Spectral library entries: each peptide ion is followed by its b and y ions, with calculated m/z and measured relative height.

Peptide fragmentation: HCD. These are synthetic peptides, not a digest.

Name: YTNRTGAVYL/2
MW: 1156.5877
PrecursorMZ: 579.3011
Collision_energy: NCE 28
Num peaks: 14
132.102 80 y1
265.118 20 b2
295.165 450 y2
382.688 30 b7^2
432.222 50 b8^2
513.754 20 b9^2
535.262 30 b4
636.310 10 b5
693.331 20 b6
764.369 220 b7
863.437 999 b8
893.484 60 y8
994.532 30 y9
1026.500 190 b9

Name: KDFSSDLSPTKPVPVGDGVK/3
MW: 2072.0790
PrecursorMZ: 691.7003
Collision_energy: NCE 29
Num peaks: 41
147.113 167 y1
244.129 104 b2
246.181 21 y2
303.203 260 y3
336.190 83 y7^2
391.198 62 b3
434.250 62 y9^2
440.706 10 b8^2
475.251 94 y5
478.230 21 b4
498.298 83 y10^2
574.320 21 y6
597.348 187 y12^2
640.864 62 y13^2
652.330 42 b12^2
671.372 822 y7
680.289 187 b6
697.406 177 y14^2
701.864 62 b13^2
754.920 42 y15^2
770.441 73 y8
793.373 125 b7
798.436 83 y16^2
799.925 10 b15^2
828.436 21 b16^2
841.952 135 y17^2
867.493 999 y9
880.405 375 b8
885.949 73 b17^2
914.460 52 b18^2
915.486 250 y18^2
963.994 52 b19^2
972.999 333 y19^2
977.457 21 b9
995.588 42 y10
1078.505 218 b10
1096.636 31 y11
1193.689 83 y12
1206.600 83 b11
1280.721 21 y13
1402.721 10 b13

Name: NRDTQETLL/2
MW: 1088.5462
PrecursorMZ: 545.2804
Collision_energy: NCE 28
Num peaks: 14
132.102 180 y1
245.186 290 y2
271.151 20 b2
308.146 50 b5^2
346.234 20 y3
372.667 120 b6^2
386.178 20 b3
423.191 290 b7^2
479.733 50 b8^2
487.226 80 b4
615.284 270 b5
744.327 440 b6
845.375 999 b7
958.459 360 b8

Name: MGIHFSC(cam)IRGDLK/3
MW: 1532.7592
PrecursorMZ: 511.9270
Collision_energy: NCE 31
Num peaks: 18
147.113 220 y1
189.069 80 b2
260.197 579 y2
302.153 20 b3
439.212 100 b4
474.750 70 y8^2
548.284 220 y9^2
551.768 10 b9^2
586.281 40 b5
588.346 10 y5
616.814 380 y10^2
637.792 999 b11^2
673.356 30 y11^2
694.334 100 b12^2
701.867 150 y12^2
861.461 10 y7
948.493 60 y8
1095.562 50 y9

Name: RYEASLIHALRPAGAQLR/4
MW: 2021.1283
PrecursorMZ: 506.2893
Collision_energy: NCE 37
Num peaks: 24
175.119 200 y1
288.203 30 y2
320.172 30 b2
356.709 30 y7^2
397.235 410 y11^3
416.262 40 y3
434.759 30 y8^2
434.930 20 y12^3
449.214 60 b3
485.759 30 b8^2
491.301 210 y9^2
520.251 80 b4
525.314 20 y15^3
526.820 819 y10^2
544.320 70 y5
577.819 30 b10^2
595.349 999 y11^2
607.283 360 b5
615.357 50 y6
651.891 210 y12^2
708.433 20 y13^2
712.410 230 y7
720.367 440 b6
833.452 240 b7

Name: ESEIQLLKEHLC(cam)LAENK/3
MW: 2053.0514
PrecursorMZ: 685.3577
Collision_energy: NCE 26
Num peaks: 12
261.156 571 y2
346.124 428 b3
621.319 285 y10^2
660.862 143 b11^2
677.861 571 y11^2
734.403 714 y12^2
798.432 999 y13^2
847.434 285 y7
854.974 714 y14^2
897.459 428 b15^2
919.496 428 y15^2
954.480 143 b16^2